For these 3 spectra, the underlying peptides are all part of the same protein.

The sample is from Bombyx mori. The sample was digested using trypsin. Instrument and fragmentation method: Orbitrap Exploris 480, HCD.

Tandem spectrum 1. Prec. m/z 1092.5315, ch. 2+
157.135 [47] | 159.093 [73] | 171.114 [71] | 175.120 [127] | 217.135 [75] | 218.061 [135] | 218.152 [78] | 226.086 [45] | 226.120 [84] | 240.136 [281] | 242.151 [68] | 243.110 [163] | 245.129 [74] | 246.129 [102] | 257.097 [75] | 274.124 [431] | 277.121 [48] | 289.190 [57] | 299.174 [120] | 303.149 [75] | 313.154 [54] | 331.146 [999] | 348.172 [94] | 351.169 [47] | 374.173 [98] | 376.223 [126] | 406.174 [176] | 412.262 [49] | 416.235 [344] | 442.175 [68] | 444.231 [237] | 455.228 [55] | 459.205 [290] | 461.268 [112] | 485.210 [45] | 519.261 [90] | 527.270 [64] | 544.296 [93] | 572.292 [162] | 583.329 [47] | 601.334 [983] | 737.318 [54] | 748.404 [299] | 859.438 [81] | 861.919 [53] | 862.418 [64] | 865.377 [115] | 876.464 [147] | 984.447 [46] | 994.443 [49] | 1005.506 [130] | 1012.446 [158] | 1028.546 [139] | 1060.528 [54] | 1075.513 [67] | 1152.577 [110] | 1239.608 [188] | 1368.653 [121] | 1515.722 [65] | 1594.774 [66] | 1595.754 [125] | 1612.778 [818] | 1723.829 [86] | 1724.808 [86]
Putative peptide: LC[+57.0215]GLQPFESFEQFPQSAAK
How sure: 0.99
Fragment annotation: GL internal at 171.11 | PF-CO internal at 217.14 | C[+57.0215]G internal at 218.06 | y2 at 218.15 | QP internal at 226.12 | LQ internal at 242.15 | PF internal at 245.13 | a2 at 246.13 | b2 at 274.12 | FE internal at 277.12 | y3 at 289.19 | GLQ internal at 299.17 | a3 at 303.15 | PQS internal at 313.15 | b3 at 331.15 | PFE internal at 374.17 | y4 at 376.22 | a4 at 416.24 | b4 at 444.23 | PQSAA internal at 455.23 | C[+57.0215]GLQ internal at 459.21 | a5 at 544.30 | b5 at 572.29 | y6-H2O at 583.33 | y6 at 601.33 | PFESFE internal at 737.32 | y7 at 748.40 | y8-NH3 at 859.44 | y15-H2O^2 at 861.92 | y15-H2O^2 isotope at 862.42 | y8 at 876.46 | y9 at 1005.51 | y10 at 1152.58 | y11 at 1239.61 | y12 at 1368.65 | y13 at 1515.72 | y14-H2O at 1594.77 | y14-NH3 at 1595.75 | y14 at 1612.78

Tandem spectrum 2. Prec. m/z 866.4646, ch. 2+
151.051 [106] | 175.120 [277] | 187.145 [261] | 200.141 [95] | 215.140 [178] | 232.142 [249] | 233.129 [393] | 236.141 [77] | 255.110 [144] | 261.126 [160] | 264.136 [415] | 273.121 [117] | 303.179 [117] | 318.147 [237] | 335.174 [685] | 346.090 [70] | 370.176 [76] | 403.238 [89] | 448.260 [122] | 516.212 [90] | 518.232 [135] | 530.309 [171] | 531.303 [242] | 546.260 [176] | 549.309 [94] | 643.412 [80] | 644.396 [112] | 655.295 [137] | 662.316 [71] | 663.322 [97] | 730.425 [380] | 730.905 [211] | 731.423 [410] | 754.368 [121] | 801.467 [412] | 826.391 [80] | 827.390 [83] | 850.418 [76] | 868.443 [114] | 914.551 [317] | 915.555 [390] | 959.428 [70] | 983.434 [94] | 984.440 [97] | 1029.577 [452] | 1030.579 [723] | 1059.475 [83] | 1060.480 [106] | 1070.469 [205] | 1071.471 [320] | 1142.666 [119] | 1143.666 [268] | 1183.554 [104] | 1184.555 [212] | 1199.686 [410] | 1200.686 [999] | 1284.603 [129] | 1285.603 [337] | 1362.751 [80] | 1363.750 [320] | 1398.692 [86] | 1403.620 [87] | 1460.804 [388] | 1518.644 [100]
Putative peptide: GTNPYGLDLASINIQR
How sure: 0.90
Fragment annotation: y1 at 175.12 | b3-H2O at 255.11 | b3 at 273.12 | y2 at 303.18 | PYG internal at 318.15 | b4 at 370.18 | b5-NH3 at 516.21 | y4 at 530.31 | PYGLD internal at 546.26 | y6 at 730.43 | y7 at 801.47 | y8 at 914.55 | y9 at 1029.58 | y10 at 1142.67 | y11 at 1199.69 | y12 at 1362.75

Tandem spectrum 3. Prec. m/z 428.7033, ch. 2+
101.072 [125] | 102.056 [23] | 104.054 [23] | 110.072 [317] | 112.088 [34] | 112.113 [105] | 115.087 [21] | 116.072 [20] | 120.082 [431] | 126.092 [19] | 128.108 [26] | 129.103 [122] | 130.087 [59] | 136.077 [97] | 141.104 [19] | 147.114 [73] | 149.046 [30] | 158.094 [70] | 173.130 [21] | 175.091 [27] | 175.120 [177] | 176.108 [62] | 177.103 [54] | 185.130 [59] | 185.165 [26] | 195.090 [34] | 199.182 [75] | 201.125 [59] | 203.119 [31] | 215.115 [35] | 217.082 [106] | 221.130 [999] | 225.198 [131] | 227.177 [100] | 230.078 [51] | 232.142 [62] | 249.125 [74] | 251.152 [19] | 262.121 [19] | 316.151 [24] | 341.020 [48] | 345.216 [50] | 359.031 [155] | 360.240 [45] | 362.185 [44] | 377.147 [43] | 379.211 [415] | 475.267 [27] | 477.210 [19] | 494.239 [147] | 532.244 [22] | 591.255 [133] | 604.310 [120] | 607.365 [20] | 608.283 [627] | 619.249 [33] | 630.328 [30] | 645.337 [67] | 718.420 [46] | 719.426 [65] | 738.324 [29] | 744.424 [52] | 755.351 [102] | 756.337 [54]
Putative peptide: TFNDFGR
How sure: 0.99
Fragment annotation: imm. R-NH3 at 112.09 | imm. F at 120.08 | y1-NH3 at 158.09 | y1 at 175.12 | y2-NH3 at 215.12 | a2 at 221.13 | ND internal at 230.08 | y2 at 232.14 | b2 at 249.13 | FN internal at 262.12 | y3-NH3 at 362.19 | FND internal at 377.15 | y3 at 379.21 | y4-NH3 at 477.21 | y4 at 494.24 | y5-NH3 at 591.26 | y5 at 608.28 | y6-NH3 at 738.32 | y6 at 755.35

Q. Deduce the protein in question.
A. Chorion peroxidase (Bm-pxt, A0A348B065).

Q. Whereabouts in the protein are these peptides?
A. TFNDFGR (400-406), GTNPYGLDLASINIQR (605-620), LCGLQPFESFEQFPQSAAK (635-653).

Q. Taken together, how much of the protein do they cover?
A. A total of 42 of 781 residues (5%).